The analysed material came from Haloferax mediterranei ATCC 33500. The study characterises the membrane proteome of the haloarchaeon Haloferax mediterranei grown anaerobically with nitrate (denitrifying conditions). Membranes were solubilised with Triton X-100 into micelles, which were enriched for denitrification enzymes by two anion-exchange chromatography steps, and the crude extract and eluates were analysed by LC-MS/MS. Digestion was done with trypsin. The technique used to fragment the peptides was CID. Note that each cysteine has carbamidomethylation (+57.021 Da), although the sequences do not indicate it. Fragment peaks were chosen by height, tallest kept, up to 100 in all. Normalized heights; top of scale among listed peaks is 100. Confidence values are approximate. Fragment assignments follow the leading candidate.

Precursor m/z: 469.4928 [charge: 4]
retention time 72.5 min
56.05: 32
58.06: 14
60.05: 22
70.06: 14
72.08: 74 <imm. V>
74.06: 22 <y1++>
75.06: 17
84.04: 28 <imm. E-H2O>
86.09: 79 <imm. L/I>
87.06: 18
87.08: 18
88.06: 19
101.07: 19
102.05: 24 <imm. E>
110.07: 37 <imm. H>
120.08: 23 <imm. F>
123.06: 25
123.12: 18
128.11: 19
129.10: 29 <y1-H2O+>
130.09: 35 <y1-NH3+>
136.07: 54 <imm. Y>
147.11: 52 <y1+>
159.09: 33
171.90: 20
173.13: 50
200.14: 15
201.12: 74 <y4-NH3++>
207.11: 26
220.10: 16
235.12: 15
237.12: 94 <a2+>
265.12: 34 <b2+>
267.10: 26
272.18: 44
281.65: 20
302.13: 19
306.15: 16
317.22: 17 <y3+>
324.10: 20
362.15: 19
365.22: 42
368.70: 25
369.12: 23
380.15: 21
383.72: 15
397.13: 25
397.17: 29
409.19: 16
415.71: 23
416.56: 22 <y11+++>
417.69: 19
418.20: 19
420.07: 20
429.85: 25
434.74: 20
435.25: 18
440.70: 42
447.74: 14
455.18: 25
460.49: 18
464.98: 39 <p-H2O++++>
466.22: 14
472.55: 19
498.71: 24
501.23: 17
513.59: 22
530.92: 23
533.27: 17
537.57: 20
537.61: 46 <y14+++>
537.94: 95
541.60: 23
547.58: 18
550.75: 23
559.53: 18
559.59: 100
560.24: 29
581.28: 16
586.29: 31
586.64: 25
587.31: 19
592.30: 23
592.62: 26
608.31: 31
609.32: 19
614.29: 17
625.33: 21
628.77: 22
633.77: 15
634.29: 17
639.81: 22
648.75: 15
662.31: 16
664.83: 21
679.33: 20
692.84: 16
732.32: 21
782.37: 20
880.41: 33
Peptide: TYSFEHLEHIAETAVK, moderate, 65%
Precursor neutral mass: 1873.942 Da